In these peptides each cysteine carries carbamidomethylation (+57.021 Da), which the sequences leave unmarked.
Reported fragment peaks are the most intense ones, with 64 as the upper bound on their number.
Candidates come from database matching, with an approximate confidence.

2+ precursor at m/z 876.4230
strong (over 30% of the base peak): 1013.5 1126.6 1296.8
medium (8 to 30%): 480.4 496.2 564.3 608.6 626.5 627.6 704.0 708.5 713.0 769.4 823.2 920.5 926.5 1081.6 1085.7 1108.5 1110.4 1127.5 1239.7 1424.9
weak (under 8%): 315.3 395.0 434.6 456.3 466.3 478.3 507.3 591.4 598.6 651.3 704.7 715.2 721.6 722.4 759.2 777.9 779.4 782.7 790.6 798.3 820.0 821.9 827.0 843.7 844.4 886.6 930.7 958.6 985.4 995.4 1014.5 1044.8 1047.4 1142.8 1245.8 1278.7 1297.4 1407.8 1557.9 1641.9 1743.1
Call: LTLQGIISW[Dioxidation]GSGCGDR (probable)
Modifications: dioxidation on W9
Chemical formula: C73H118N22O26S
Explained intensity: 63%
Taxon: Homo sapiens
Peak labels: [(456.3, "b4"), (507.3, "y4"), (564.3, "y5"), (598.6, "a6"), (608.6, "b6-18"), (626.5, "b6"), (651.3, "y6"), (704.0, "y13-18(2+)"), (708.5, "y7"), (713.0, "y13(2+)"), (721.6, "b7-18"), (769.4, "y14(2+)"), (820.0, "y15(2+)"), (926.5, "y8"), (995.4, "y9-18"), (1013.5, "y9"), (1014.5, "y9 M+1"), (1044.8, "b9"), (1126.6, "y10"), (1127.5, "y10 M+1"), (1239.7, "y11"), (1245.8, "b12"), (1278.7, "y12-18"), (1296.8, "y12"), (1407.8, "y13-17"), (1424.9, "y13")]

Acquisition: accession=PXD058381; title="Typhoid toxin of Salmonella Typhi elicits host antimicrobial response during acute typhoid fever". The analysed material came from Homo sapiens. Sample details: material: blood plasma, immunodepleted of 14 abundant proteins. Protease for the digest: trypsin. Measured on LTQ Orbitrap Elite (CID). Fragments were measured at unit resolution, so match them within 0.5 m/z.